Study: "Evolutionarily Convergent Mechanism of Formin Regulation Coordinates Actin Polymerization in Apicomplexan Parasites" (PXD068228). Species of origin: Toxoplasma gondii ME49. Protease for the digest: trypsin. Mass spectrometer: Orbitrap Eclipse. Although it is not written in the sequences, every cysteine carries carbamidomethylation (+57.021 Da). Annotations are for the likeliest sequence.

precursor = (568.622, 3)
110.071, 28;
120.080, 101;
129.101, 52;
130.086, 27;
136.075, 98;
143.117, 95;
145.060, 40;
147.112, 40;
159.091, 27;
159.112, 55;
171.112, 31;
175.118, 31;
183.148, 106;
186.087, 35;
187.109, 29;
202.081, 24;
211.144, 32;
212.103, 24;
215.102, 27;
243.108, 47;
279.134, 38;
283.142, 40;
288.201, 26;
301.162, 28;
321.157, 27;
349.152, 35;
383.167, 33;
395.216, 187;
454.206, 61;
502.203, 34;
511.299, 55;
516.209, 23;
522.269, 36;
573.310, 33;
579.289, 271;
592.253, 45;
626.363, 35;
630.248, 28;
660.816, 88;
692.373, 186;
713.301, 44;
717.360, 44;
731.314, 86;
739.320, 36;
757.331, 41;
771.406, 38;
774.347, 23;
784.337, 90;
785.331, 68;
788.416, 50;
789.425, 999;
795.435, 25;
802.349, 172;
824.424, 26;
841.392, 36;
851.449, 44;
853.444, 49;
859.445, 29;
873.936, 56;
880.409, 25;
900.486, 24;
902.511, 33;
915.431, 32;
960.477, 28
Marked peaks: {"y2": 279.134, "y4": 522.269, "y5": 579.289, "y6": 692.373, "y7": 789.425, "y7++": 395.216, "y8": 902.511, "b2": 145.060, "b3": 202.081, "b4": 349.152, "b9": 731.314, "b10": 802.349, "b11": 915.431, "b7-H2O": 502.203, "b9-H2O": 713.301, "b10-H2O": 784.337, "a4": 321.157, "LG-CO internal": 143.117, "LG internal": 171.112, "LP-CO internal": 183.148, "NA internal": 186.087, "LP internal": 211.144, "PN internal": 212.103, "PNA internal": 283.142, "GSR internal": 301.162, "PLGSR internal": 511.299, "imm(F)": 120.080, "imm(Y)": 136.075}
Sequence: SGGFGGGPNALPLGSRPY
Probability correct: 99%
Modified residues: none | Chemical formula: C76H114N22O23 | Source protein: RNA helicase (DDX17, S8EZK1) | Protein positions: 533-550 | Species: Toxoplasma gondii | Precursor neutral mass: 1702.844 Da | Order not shown by the fragments: S1-G2, G5-N9, S15-R16, P17-Y18